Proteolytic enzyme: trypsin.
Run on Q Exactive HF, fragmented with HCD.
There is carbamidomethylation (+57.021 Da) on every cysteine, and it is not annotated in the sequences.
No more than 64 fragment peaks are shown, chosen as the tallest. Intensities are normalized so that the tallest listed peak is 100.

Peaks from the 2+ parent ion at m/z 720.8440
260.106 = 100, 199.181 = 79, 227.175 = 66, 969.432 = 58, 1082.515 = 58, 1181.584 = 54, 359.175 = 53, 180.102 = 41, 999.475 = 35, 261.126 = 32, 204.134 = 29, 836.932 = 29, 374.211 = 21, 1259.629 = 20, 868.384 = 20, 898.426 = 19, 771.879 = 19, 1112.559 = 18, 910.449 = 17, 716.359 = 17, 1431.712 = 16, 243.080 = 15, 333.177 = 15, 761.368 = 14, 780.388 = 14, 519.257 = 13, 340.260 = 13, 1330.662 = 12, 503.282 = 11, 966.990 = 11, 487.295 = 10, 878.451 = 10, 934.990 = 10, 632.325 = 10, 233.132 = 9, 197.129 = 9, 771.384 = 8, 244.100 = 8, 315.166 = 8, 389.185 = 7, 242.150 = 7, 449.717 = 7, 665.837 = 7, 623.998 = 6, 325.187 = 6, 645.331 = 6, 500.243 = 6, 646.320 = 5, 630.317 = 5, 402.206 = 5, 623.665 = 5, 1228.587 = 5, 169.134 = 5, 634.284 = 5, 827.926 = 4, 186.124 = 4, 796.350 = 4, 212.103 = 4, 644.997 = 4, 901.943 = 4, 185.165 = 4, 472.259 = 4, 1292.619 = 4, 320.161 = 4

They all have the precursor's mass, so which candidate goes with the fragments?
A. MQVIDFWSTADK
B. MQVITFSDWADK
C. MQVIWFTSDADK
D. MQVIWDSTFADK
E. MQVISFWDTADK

Best fit: B

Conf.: near certain, 99%
Marked peaks: 243.080 = b2-NH3; 260.106 = b2; 315.166 = y3-H2O; 333.177 = y3; 359.175 = b3; 472.259 = b4; 519.257 = y4; 634.284 = y5; 646.320 = y11-H2O++; 868.384 = y7; 969.432 = y8; 1082.515 = y9; 1181.584 = y10; 1292.619 = y11-NH3
Likely interfering peptide: ILLM[+15.9949]LQTAFITHEEGLEGK, charge 3, m/z 720.39; its peaks: 204.134 = y2; 227.175 = b2; 340.260 = b3; 487.295 = b4; 503.282 = y5; 632.325 = y6; 761.368 = y7; 898.426 = y8; 999.475 = y9; 1112.559 = y10; 1259.629 = y11; 1330.662 = y12; 1431.712 = y13